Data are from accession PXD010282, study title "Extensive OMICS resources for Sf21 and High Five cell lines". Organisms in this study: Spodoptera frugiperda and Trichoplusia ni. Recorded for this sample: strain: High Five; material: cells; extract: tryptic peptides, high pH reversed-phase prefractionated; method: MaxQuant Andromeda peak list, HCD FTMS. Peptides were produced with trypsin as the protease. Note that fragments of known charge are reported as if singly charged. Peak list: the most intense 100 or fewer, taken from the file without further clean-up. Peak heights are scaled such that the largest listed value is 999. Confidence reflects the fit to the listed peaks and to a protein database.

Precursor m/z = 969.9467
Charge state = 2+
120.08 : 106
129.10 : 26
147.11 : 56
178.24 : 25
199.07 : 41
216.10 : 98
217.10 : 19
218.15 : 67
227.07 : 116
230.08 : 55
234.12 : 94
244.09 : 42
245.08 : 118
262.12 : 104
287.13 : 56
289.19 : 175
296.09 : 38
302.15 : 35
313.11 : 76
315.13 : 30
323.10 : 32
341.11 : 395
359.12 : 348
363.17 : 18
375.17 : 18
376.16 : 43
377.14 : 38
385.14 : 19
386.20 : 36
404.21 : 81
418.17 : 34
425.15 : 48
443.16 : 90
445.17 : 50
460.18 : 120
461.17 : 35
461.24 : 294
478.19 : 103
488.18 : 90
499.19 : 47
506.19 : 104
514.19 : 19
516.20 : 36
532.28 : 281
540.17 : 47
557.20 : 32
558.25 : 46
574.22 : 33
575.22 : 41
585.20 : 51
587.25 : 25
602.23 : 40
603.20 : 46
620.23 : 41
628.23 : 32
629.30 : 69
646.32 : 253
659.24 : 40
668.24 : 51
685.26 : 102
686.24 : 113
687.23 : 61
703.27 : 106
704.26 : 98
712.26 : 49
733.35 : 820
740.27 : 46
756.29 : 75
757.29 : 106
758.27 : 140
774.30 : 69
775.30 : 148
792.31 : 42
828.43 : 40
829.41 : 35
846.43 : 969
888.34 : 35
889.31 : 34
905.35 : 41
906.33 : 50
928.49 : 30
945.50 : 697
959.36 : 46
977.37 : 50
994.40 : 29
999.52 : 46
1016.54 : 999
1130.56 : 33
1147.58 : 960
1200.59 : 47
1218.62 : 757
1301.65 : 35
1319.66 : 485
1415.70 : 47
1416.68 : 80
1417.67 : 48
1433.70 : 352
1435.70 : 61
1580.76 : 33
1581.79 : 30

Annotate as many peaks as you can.
imm F (120.08); y(1)-H2O (129.10); y(1) (147.11); int NT (216.10); y(2) (218.15); b(2)-H2O (227.07); int DN (230.08); int NF-CO (234.12); int AGD (244.09); b(2) (245.08); int NF (262.12); int NTA (287.13); y(3) (289.19); int MAV (302.15); int AGDA (315.13); b(3)-H2O (341.11); b(3) (359.12); int FNT (363.17); int TAMA (375.17); int NFN (376.16); int DNF (377.14); y(4)-H2O (386.20); y(4) (404.21); int NTAM (418.17); y(5) (461.24); a(4) (478.19); b(4)-H2O (488.18); b(4) (506.19); y(6) (532.28); b(5)-H2O (602.23); b(5)-NH3 (603.20); b(5) (620.23); b(6)-H2O (703.27); b(6)-NH3 (704.26); y(8) (733.35); b(7)-H2O (774.30); b(7)-NH3 (775.30); b(7) (792.31); y(9)-H2O (828.43); y(9)-NH3 (829.41); y(9) (846.43); b(8)-H2O (905.35); b(8)-NH3 (906.33); y(10) (945.50); b(9)-NH3 (977.37); b(9) (994.40); y(11)-NH3 (999.52); y(11) (1016.54); y(12)-NH3 (1130.56); y(12) (1147.58); y(13) (1218.62); y(14)-H2O (1301.65); y(14) (1319.66); y(15)-H2O (1415.70); y(15)-NH3 (1416.68); y(15) (1433.70); y(16) (1580.76)

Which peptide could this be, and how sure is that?
#1 EDNFNTAMAVLSNAGDAAK - confident, 99%

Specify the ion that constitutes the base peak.
mz=1016.54; ion=y(11); description=the last 11 residues (AVLSNAGDAAK), charge 1+